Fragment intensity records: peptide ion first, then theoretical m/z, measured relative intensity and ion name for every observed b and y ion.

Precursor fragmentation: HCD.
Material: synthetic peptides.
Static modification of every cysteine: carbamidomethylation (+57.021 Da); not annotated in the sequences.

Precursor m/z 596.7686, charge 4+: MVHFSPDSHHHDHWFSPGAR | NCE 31
487.262,100 [y5] 634.331,99 [y6]
400.230,67 [y4] 368.175,56 [b3]
820.410,33 [y7] 524.240,32 [y13+++]
594.933,30 [y15+++] 673.810,30 [y11++]
782.829,28 [b13++] 718.653,25 [y18+++]
605.281,24 [y10++] 584.248,23 [b14+++]
623.944,23 [y16+++] 891.896,18 [y15++]
602.276,15 [b5] 935.412,15 [y16++]
479.238,14 [y8++] 672.966,14 [y17+++]
200.619,13 [y4++] 714.299,13 [b12++]
957.469,13 [y8] 785.856,12 [y13++]
350.168,11 [b6++] 515.244,11 [b4]
814.355,11 [b7] 1008.946,10 [y17++]
175.119,9 [y1] 588.256,9 [b10++]
231.116,7 [b2] 1072.496,7 [y9]
303.178,6 [y3] 843.369,6 [y14++]
410.709,5 [y7++] 522.221,5 [b13+++]
1209.555,5 [y10] 449.543,4 [y11+++]
536.752,4 [y9++] 633.271,4 [b15+++]
742.340,4 [y12++] 1038.446,4 [b9]
901.387,3 [b8] 656.786,2 [b11++]
495.229,1 [y12+++] 519.727,1 [b9++]

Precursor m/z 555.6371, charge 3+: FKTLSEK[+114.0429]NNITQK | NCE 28
695.870,100 [b11++] 376.219,78 [y3]
276.171,64 [b2] 588.804,52 [b9++]
377.218,42 [b3] 717.389,40 [y6]
147.113,38 [y1] 603.346,35 [y5]
489.303,29 [y4] 490.302,25 [b4]
588.304,24 [y9++] 695.370,24 [y11++]
645.346,21 [b10++] 275.171,17 [y2]
480.267,14 [y7++] 1176.601,14 [b9]
959.527,8 [y7] 1175.601,8 [y9]
531.783,7 [b8++] 706.377,7 [b6]
577.334,6 [b5] 759.418,6 [y12++]
359.198,5 [y6++] 474.761,5 [b7++]
544.788,4 [y8++] 948.515,4 [b7]

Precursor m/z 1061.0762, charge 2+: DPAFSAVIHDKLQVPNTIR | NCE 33
1320.738,100 [y11] 600.346,97 [y5]
1003.563,94 [y18++] 284.124,59 [b3]
1068.652,59 [y9] 688.330,56 [b7]
1183.679,53 [y10] 1433.822,47 [y12]
589.262,38 [b6] 827.473,35 [y7]
940.557,32 [y8] 699.415,29 [y6]
175.119,24 [y1] 431.193,24 [b4]
1053.500,21 [b10] 213.087,18 [b2]
660.873,18 [y11++] 801.414,18 [b8]
845.984,18 [y15++] 938.473,18 [b9]
518.225,15 [b5] 766.949,15 [y13++]
919.518,15 [y16++] 802.468,12 [y14++]
1532.891,12 [y13] 717.415,9 [y12++]
955.036,9 [y17++] 1521.806,9 [b14]
1690.960,9 [y15] 288.203,3 [y2]
1603.928,3 [y14]

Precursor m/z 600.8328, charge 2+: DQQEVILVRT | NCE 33
601.403,100 [y5] 488.319,75 [y4]
700.472,68 [y6] 244.093,63 [b2]
829.514,62 [y7] 957.573,60 [y8]
276.167,41 [y2] 375.235,31 [y3]
501.194,28 [b4] 372.151,24 [b3]
600.262,8 [b5] 713.346,3 [b6]
120.066,1 [y1] 479.290,1 [y8++]

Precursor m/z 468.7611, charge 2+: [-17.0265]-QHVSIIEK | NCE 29
249.098,100 [b2] 589.356,43 [y5]
348.167,30 [b3] 688.424,24 [y6]
147.113,22 [y1] 276.155,21 [y2]
389.239,18 [y3] 435.199,18 [b4]
548.283,10 [b5] 661.367,6 [b6]
502.324,5 [y4] 413.245,3 [y7++]
790.409,3 [b7]

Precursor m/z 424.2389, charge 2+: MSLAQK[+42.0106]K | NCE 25
716.430,100 [y6] 629.398,70 [y5]
516.314,65 [y4] 219.080,33 [b2]
315.203,16 [y5++] 445.277,15 [y3]
317.218,13 [y2] 147.113,9 [y1]
332.164,7 [b3] 358.719,3 [y6++]

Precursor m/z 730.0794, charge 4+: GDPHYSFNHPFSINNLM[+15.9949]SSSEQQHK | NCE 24
864.382,100 [b15++] 930.428,67 [y8]
621.628,50 [y16+++] 807.360,42 [b14++]
721.318,33 [b19+++] 837.717,33 [y21+++]
931.939,33 [y16++] 1077.463,33 [y9]
528.220,25 [b9++] 539.235,25 [y9++]
663.297,25 [b17+++] 756.363,25 [y6]
883.403,25 [y22+++] 920.924,25 [b16++]
465.717,17 [y8++] 576.590,17 [b15+++]
595.777,17 [y10++] 667.315,17 [y17+++]
709.820,17 [y12++] 843.396,17 [y7]
1055.433,17 [b9] 147.113,8 [y1]
669.331,8 [y5] 750.339,8 [b13++]
783.362,8 [y20+++] 809.878,8 [y14++]

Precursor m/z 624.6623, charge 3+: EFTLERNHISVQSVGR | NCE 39
732.400,100 [y7] 798.434,35 [y14++]
175.119,30 [y1] 491.250,28 [b4]
546.299,20 [y5] 645.368,20 [y6]
845.484,20 [y8] 890.437,18 [b7]
418.241,16 [y4] 1027.496,15 [b8]
747.910,13 [y13++] 776.394,9 [b6]
232.140,8 [y2] 626.847,8 [y11++]
691.368,8 [y12++] 277.118,7 [b2]
982.543,6 [y9] 331.209,5 [y3]
514.251,5 [b8++] 871.968,5 [y15++]
1096.586,5 [y10] 378.166,2 [b3]
570.793,2 [b9++] 620.293,2 [b5]

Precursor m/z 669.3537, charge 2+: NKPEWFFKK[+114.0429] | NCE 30
1095.562,100 [y7] 548.285,20 [y7++]
389.251,18 [y2] 536.319,17 [y3]
243.145,15 [b2] 261.156,13 [y1]
869.467,12 [y5] 612.332,11 [y8++]
683.388,11 [y4] 1077.552,6 [b8]
998.509,5 [y6]

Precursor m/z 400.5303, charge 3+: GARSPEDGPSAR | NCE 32
333.188,100 [y3] 487.262,85 [y5]
430.241,75 [y4] 372.199,55 [b4]
215.624,53 [y4++] 235.130,42 [b5++]
602.289,41 [y6] 175.119,37 [y1]
713.321,35 [b7] 598.294,32 [b6]
285.167,27 [b3] 246.156,20 [y2]
770.343,13 [b8] 244.135,8 [y5++]
469.252,8 [b5] 129.066,6 [b2]
186.603,5 [b4++] 731.332,5 [y7]
299.651,4 [b6++] 536.263,4 [y10++]
357.164,3 [b7++] 385.675,2 [b8++]

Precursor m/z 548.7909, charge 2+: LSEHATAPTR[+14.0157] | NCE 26
384.212,100 [y7++] 630.357,90 [y6]
559.320,84 [y5] 492.249,66 [y9++]
448.733,47 [y8++] 538.262,47 [b5]
467.225,32 [b4] 458.272,25 [y4]
387.235,20 [y3] 767.416,19 [y7]
710.347,12 [b7] 639.310,10 [b6]
189.135,5 [y1] 908.447,4 [b9]
896.458,3 [y8] 201.123,2 [b2]

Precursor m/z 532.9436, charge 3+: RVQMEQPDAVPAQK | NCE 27
413.227,100 [y8++] 443.261,97 [y4]
772.377,93 [b6] 825.446,89 [y8]
644.318,72 [b5] 515.276,46 [b4]
384.235,38 [b3] 613.367,27 [y6]
728.394,22 [y7] 322.663,16 [b5++]
542.330,13 [y5] 222.134,8 [y4++]
1055.494,6 [b9] 147.113,5 [y1]
256.177,4 [b2] 258.142,4 [b4++]
275.171,4 [y2] 386.692,4 [b6++]
528.251,4 [b9++] 346.208,3 [y3]
492.732,3 [b8++] 984.457,3 [b8]
953.505,2 [y9]

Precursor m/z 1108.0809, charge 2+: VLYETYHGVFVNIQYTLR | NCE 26
1309.726,100 [y11] 906.436,50 [b7]
1002.005,50 [y16++] 1062.526,50 [b9]
1153.636,50 [y9] 1446.785,50 [y12]
907.500,25 [y7]

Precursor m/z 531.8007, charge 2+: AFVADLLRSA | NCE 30
745.420,100 [y7] 219.113,79 [b2]
844.489,63 [y8] 674.383,48 [y6]
318.181,25 [b3] 559.356,23 [y5]
446.272,16 [y4] 333.188,11 [y3]
422.748,4 [y8++] 886.515,4 [b8]
177.087,3 [y2] 389.218,3 [b4]
504.245,3 [b5] 617.329,1 [b6]
991.557,1 [y9]